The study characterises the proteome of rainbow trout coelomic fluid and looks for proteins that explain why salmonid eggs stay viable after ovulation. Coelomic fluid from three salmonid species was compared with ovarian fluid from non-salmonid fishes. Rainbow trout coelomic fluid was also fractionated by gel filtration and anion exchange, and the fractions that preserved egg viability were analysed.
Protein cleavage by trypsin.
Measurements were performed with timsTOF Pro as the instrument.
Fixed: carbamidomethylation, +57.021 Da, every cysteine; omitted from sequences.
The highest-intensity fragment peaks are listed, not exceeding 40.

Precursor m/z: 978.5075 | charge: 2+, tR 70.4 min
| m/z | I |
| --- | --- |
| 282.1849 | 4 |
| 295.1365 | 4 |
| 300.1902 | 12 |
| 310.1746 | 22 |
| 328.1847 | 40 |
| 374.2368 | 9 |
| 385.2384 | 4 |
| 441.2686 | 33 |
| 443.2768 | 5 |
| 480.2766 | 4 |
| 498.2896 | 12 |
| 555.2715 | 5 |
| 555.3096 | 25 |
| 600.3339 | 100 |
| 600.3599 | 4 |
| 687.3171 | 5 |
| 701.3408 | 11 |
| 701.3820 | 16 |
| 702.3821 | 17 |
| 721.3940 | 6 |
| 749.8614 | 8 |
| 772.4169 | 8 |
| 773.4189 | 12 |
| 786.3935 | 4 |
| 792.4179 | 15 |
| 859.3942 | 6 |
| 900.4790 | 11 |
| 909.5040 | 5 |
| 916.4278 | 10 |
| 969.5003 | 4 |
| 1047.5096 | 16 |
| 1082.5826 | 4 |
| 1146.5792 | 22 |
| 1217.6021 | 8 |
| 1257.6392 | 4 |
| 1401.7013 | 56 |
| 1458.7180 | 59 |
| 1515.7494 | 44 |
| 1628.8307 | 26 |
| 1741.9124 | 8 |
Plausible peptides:
  (ac)-ATLIGGPSAVM(ox)QATPEVQK (0.99)
Molecular formula: C84H142N22O29S | Bond coverage: 13 of 18 | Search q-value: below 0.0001 | Residues the ladder does not order: A1-T2, P7-S8, P15-E16, V17-K19
Annotation: a3 (300.1902) | b3-H2O (310.1746) | b3 (328.1847) | y3 (374.2368) | b4 (441.2686) | b5-H2O (480.2766) | b5 (498.2896) | b6 (555.3096) | y5 (600.3339) | y6 (701.3820) | b8-H2O (721.3940) | y15-NH3^2+ (749.8614) | y7 (772.4169) | b9-H2O (792.4179) | y8 (900.4790) | b10 (909.5040) | p-H2O^2+ (969.5003) | y9 (1047.5096) | y10-CH4SO (1082.5826) | y10 (1146.5792) | y11 (1217.6021) | y13 (1401.7013) | y14 (1458.7180) | y15 (1515.7494) | y16 (1628.8307) | y17 (1741.9124)